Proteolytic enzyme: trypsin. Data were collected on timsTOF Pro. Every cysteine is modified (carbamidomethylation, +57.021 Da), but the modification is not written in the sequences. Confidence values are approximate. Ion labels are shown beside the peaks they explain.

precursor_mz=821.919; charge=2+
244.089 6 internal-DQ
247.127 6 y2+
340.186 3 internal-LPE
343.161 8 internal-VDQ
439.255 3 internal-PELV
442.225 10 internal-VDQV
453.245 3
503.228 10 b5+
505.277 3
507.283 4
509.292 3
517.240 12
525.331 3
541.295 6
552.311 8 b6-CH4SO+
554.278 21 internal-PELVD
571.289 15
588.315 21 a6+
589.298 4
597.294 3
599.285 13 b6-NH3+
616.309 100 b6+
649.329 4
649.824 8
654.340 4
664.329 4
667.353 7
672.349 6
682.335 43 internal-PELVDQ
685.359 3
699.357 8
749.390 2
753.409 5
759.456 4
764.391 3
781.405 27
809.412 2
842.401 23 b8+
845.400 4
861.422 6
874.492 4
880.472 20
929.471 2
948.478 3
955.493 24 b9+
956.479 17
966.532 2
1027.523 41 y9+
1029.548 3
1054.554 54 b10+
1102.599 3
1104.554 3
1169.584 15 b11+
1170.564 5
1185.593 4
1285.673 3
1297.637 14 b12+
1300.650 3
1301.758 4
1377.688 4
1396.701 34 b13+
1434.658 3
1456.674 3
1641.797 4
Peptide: VM[+15.9949]GQALPELVDQVVE 0.99
Mods: oxidation on M2
Formula: C71H119N17O25S
Monoisotopic mass: 1641.8284 Da
Matched intensity: 65%
Backbone bonds with an ion: 8 of 14
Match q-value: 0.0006
Termini: one end was not made by the enzyme
Stretches of unproven order: V1-A5, P7-E8, V14-E15